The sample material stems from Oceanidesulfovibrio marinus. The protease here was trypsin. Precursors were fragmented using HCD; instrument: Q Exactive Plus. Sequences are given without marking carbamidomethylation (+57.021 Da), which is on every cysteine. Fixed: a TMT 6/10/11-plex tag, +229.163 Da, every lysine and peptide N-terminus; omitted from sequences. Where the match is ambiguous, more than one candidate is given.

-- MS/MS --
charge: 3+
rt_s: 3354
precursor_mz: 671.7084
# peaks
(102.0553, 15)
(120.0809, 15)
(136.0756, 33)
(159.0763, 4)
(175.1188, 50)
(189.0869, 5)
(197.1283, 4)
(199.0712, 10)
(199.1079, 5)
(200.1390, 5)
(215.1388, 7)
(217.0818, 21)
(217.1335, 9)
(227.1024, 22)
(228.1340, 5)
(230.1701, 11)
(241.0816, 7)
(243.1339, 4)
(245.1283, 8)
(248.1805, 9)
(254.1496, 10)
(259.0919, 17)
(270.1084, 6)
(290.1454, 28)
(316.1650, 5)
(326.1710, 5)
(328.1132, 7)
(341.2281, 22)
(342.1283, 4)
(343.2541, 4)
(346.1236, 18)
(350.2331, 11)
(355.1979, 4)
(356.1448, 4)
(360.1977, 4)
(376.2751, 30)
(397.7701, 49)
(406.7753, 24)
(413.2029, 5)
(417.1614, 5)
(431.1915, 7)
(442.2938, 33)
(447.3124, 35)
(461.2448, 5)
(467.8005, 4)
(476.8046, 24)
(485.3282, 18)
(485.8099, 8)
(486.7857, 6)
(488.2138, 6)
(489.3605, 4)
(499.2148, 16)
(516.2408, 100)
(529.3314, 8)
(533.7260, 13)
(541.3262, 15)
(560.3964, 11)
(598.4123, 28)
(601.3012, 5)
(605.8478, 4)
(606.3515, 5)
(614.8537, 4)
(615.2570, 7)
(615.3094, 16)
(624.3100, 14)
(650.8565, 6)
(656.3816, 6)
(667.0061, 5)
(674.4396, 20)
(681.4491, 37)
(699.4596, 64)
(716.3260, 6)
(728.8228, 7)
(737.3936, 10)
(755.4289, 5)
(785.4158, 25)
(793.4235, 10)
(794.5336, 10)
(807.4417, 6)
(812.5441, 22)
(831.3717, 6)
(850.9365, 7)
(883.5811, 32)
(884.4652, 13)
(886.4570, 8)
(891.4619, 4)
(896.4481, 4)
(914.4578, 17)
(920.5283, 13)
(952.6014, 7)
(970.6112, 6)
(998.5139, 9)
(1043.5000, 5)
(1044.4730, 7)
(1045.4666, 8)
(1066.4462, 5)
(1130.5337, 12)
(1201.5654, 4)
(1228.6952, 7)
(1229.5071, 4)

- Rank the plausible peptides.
  AALLTLASEELGVPEDR - confident

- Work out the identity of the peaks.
  175.1188 y1, 290.1454 y2, 516.2408 y4, 615.3094 y5, 785.4158 y7, 914.4578 y8, 1043.5000 y9, 1130.5337 y10, 1201.5654 y11, 485.3282 b3, 598.4123 b4, 699.4596 b5, 812.5441 b6, 883.5811 b7, 970.6112 b8, 1228.6952 b10, 499.2148 y4-NH3, 896.4481 y8-H2O, 681.4491 b5-H2O, 794.5336 b6-H2O, 952.6014 b8-H2O, 254.1496 internal GVP, 326.1710 internal VPE, 328.1132 internal SEE-H2O, 342.1283 internal PED, 346.1236 internal SEE, 417.1614 internal ASEE, 102.0553 Imm-E, 230.1701 tag ion